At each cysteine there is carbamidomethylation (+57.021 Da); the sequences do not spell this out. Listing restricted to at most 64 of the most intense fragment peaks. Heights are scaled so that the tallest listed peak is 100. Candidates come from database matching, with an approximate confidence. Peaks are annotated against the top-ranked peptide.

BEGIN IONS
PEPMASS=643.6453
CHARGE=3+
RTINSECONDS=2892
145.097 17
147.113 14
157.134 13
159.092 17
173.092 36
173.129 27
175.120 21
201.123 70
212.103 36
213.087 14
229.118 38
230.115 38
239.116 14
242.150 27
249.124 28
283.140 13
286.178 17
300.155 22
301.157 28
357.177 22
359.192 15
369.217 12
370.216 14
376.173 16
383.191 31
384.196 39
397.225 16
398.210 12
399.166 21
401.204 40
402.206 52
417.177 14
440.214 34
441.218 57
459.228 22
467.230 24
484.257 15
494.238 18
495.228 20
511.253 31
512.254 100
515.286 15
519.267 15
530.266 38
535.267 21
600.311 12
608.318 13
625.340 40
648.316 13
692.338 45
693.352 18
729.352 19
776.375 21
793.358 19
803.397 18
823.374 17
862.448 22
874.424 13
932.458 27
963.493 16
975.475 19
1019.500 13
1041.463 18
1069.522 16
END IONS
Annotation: 175.12: y1 | 535.27: y5 | 793.36: y7 | 229.12: b2 | 467.23: b4 | 823.37: b7 | 519.27: b9²⁺ | 600.31: y6-CH4SO | 729.35: y7-CH4SO | 874.42: y8-H2O | 975.48: y9-H2O | 1019.50: b9-H2O | 201.12: a2
Peptide: LDTHPCVITVEEM[Oxidation]AAAR
Chance of being right: 0.90
Also possible: none
Formula: C80H133N23O28S2; Theoretical neutral mass: 1927.9132 Da; From protein: Heat shock protein 75 kDa, mitochondrial (Trap1, A1Z6L9); Species: Drosophila melanogaster; Precursor neutral mass: 1927.914 Da

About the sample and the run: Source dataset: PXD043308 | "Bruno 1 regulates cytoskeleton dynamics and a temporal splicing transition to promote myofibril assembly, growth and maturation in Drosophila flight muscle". The biological source of the sample is Drosophila melanogaster. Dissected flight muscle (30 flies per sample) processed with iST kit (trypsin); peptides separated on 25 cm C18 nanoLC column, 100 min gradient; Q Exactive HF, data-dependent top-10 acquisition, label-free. Enzymatic digestion was performed using trypsin. The measurements used Q Exactive HF as the mass spectrometer and HCD for fragmentation.